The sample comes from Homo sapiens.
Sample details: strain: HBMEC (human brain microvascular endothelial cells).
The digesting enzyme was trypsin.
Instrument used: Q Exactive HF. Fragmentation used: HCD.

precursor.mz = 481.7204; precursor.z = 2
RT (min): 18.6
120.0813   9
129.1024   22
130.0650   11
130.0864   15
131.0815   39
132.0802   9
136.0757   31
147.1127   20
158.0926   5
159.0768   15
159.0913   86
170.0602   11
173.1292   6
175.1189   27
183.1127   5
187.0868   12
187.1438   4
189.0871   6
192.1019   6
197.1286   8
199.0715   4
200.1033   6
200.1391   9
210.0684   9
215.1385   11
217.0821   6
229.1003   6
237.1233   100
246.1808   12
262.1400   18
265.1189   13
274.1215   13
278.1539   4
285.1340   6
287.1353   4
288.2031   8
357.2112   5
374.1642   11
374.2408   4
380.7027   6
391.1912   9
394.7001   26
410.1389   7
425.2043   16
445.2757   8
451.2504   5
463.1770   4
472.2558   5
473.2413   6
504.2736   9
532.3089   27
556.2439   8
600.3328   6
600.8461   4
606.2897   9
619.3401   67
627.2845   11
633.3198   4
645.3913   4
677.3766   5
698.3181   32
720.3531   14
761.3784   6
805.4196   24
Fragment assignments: [(147.1127, "y1 +K"), (262.1400, "y2 +D"), (425.2043, "y3 +Y"), (556.2439, "y4 +M"), (627.2845, "y5 +A"), (698.3181, "y6 +A"), (265.1189, "b2 +TY"), (129.1024, "y1-H2O"), (130.0864, "y1-NH3"), (237.1233, "a2"), (274.1215, "int AAM"), (410.1389, "int MYD"), (136.0757, "imm. Y")]
Proposed peptide: TYAAMYDK [99%]
Chemical formula: C43H63N9O14S; Cleavages seen: 6 of 7; From protein: NAD(P)H dehydrogenase [quinone] 1 (NQO1, P15559); Taxon: Homo sapiens; Precursor neutral mass: 961.426 Da; Residues whose order the peaks leave open: T1-Y2